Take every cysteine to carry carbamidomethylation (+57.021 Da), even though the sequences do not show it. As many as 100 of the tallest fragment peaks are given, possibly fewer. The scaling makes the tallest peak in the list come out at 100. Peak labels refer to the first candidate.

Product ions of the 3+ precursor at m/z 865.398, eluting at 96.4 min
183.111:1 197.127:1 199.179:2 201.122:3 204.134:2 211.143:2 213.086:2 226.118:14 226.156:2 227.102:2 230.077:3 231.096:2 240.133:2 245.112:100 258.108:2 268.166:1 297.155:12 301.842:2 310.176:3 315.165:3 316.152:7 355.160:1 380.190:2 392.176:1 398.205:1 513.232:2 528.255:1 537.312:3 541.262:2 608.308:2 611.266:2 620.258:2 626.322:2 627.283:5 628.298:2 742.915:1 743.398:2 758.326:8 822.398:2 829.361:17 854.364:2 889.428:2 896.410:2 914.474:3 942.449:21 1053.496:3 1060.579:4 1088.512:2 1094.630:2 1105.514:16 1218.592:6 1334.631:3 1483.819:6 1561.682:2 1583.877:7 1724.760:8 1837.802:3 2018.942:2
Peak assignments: 226.118 is PGA internal, 227.102 is y2-H2O, 230.077 is ND internal, 240.133 is AAP internal, 245.112 is y2, 297.155 is PGAA internal, 316.152 is y3, 541.262 is y6, 627.283 is b6, 758.326 is b7, 829.361 is b8, 854.364 is b15-NH3++, 942.449 is b9, 1088.512 is y20++, 1105.514 is b10, 1218.592 is b11, 1561.682 is b14, 1724.760 is b15
Candidates:
* DFVGHAMALYLNDNYLDTPGAAPE (confidence 99%)
Modifications: none | Calculated monoisotopic mass: 2593.1795 Da | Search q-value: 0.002 | From protein: Rab GDP dissociation inhibitor (SMACR_01701, A0A8S9A132) | Protein positions: 193-216

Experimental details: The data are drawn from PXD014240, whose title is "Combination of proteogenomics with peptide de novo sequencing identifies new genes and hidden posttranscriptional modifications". Taxonomy: Sordaria macrospora. The sample: strain: R19027 (wild type); genotype: wild type; genome: PRJNA391581; material: mycelium; time: 7 days; medium: BMM liquid medium; method: trypsin digestion, pH 8. Digest: trypsin.